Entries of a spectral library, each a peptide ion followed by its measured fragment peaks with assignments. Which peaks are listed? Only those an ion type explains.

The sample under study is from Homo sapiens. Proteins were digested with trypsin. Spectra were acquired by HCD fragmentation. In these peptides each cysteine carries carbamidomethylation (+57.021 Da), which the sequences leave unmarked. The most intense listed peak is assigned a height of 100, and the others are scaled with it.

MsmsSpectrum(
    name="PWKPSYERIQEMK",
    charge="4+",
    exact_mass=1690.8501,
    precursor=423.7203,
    productMz=[129.10, 130.09, 136.08, 147.11, 159.09, 256.14, 278.15, 284.14, 412.24, 419.22, 419.47, 429.23, 467.24, 472.24, 472.58, 548.78, 583.29, 592.29, 631.31, 631.81, 640.82, 643.34, 707.86],
    rel=[79.4, 35.8, 15.6, 41.9, 31.4, 23.7, 39.4, 35.5, 9.6, 14.3, 15.8, 16.9, 13.6, 24.1, 25.1, 13.9, 8.7, 14.9, 8.6, 19.3, 100.0, 13.0, 10.3],
    ion=["y1-H2O", "y1-NH3", "imm. Y", "y1", "imm. W", "a2", "y2", "b2", "b3", "precursor-H2O^4+", "precursor-NH3^4+", "b10^3+", "y7^2+", "b11^3+", "b11^3+ 13C", "y8^2+", "y9-H2O^2+", "y9^2+", "y5-NH3", "y10-H2O^2+", "y10^2+", "b10^2+", "b11^2+"]
)
Est. probability: 0.99

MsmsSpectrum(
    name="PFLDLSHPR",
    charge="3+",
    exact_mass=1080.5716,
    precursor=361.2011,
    productMz=[110.07, 120.08, 158.09, 173.13, 175.12, 183.11, 201.13, 205.12, 217.14, 225.10, 229.12, 233.17, 245.13, 248.64, 254.16, 255.15, 261.16, 272.17, 296.18, 305.18, 358.22, 376.19, 409.23, 419.24, 453.21, 473.24, 478.26, 492.77, 496.27, 609.35, 706.37, 707.36, 724.38, 837.47],
    rel=[33.5, 94.4, 6.3, 4.1, 40.7, 4.8, 18.3, 11.1, 46.8, 4.7, 11.7, 79.5, 17.2, 7.1, 3.1, 8.6, 17.0, 74.1, 3.2, 12.5, 5.3, 17.0, 26.8, 14.3, 4.8, 22.2, 5.4, 6.8, 53.7, 44.0, 6.8, 5.6, 100.0, 16.0],
    ion=["imm. H", "imm. F", "y1-NH3", "internal-LS-CO", "y1", "internal-LS-H2O", "internal-LS", "y3^2+", "a2", "internal-SH", "internal-LD", "internal-FL-CO", "b2", "y4^2+", "y2-H2O", "y2-NH3", "internal-FL", "y2", "y5-H2O^2+", "y5^2+", "b3", "internal-FLD", "y3", "y7^2+", "internal-DLSH", "b4", "y4-H2O", "y8^2+", "y4", "y5", "y6-H2O", "y6-NH3", "y6", "y7"]
)
Est. probability: 0.99

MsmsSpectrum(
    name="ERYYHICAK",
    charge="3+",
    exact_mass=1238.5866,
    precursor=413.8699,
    productMz=[86.10, 102.06, 110.07, 129.10, 130.09, 133.04, 136.08, 147.11, 201.12, 204.08, 218.15, 232.08, 251.15, 269.12, 274.12, 286.15, 314.67, 370.86, 375.17, 378.18, 407.87, 431.71, 449.21, 491.26, 511.73, 584.28, 612.28, 628.32, 749.34, 862.43],
    rel=[64.8, 8.6, 100.0, 82.7, 34.8, 10.9, 33.8, 45.3, 3.8, 6.3, 15.5, 6.3, 6.0, 3.6, 6.1, 8.6, 10.6, 7.4, 30.5, 32.8, 15.1, 12.8, 13.1, 45.4, 12.7, 16.6, 45.1, 10.7, 40.8, 13.4],
    ion=["imm. L/I", "a1", "imm. H", "y1-H2O", "y1-NH3", "imm. C(cam)", "imm. Y", "y1", "y2-NH3", "internal-CA-CO", "y2", "internal-CA", "internal-HI", "b2-NH3", "internal-IC", "b2", "y5^2+", "y8^3+", "b5^2+", "y3", "precursor-H2O^3+", "b6^2+", "b3", "y4", "b7^2+", "a4", "b4", "y5", "b5", "b6"]
)
Est. probability: 0.98